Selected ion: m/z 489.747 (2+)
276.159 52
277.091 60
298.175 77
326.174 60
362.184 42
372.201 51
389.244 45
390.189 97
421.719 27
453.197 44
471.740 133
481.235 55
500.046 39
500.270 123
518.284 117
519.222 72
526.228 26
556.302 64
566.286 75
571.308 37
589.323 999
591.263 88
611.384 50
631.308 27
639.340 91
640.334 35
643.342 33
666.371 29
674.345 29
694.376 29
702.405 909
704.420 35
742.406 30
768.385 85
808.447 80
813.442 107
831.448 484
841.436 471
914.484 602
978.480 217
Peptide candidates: {"M(+15.99)EIAELEK": "99%"}
Monoisotopic mass: 977.4739 Da | Observed mass: 977.479 Da | Order not fixed by the main ion series: E7-K8
Marked peaks: [(276.159, "y2 +EK"), (389.244, "y3 +L"), (518.284, "y4 +E"), (589.323, "y5 +A"), (702.405, "y6 +I"), (831.448, "y7 +E"), (277.091, "b2 +M(+15.99)E"), (500.270, "y4-H2O"), (571.308, "y5-H2O"), (813.442, "y7-H2O"), (326.174, "b3-CH4SO"), (639.340, "b6-CH4SO"), (768.385, "b7-CH4SO"), (481.235, "p-NH3++"), (978.480, "p")]

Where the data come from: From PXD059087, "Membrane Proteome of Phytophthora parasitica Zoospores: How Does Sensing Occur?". The sample was prepared from Phytophthora nicotianae. Recorded for this sample: material: zoospore flagella membrane fraction; time: zoospore stage; medium: V8 liquid medium, then 2% water agar for 7 days, zoospores released in water; extract: membrane-enriched (Mem-PER), SDS-PAGE gel band in-gel tryptic digest. The peptides result from digestion with trypsin. The spectra were recorded on timsTOF Pro.